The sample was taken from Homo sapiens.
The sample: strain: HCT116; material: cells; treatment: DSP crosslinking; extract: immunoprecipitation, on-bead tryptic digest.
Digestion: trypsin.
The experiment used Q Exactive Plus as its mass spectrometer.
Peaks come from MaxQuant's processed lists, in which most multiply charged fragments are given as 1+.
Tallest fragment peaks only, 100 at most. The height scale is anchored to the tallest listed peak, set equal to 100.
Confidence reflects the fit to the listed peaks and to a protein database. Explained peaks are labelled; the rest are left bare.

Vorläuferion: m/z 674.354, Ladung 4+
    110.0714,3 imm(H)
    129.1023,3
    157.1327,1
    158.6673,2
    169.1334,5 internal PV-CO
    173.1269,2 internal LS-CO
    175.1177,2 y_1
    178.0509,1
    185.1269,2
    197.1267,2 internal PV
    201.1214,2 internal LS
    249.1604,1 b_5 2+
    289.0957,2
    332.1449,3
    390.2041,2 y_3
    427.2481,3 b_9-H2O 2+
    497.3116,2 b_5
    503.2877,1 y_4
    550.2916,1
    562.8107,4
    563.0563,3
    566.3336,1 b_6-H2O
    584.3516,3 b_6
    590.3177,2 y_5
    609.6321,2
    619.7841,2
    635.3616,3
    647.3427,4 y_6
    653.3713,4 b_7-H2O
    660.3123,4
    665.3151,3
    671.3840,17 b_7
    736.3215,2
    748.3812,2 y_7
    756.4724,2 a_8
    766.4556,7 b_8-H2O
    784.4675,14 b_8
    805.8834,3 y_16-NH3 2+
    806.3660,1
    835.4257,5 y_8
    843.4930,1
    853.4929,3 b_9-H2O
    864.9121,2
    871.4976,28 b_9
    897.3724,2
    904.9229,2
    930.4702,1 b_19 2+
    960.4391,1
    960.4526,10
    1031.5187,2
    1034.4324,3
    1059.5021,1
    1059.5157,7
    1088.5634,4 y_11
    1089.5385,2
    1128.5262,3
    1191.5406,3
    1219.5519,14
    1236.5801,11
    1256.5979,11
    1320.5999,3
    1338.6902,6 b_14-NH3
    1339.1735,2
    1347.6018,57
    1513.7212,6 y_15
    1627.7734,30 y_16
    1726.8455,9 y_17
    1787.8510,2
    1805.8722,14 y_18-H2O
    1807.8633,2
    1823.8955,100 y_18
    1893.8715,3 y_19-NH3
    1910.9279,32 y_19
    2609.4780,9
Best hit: RAGVLSSLSPVNSSNHGPVSTGSLTNR (99%)
Modified residues: none | Formula: C111H188N38O40 | Calculated mass: 2693.3845 Da | Explained intensity: 63% | Bond coverage: 16 of 26 | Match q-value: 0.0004 | Protein: cGMP-inhibited 3',5'-cyclic phosphodiesterase 3B (PDE3B, Q13370) | Observed mass: 2693.387 Da | Residues the ladder does not order: R1-L5, S13-H16, G17-V19, T25-N26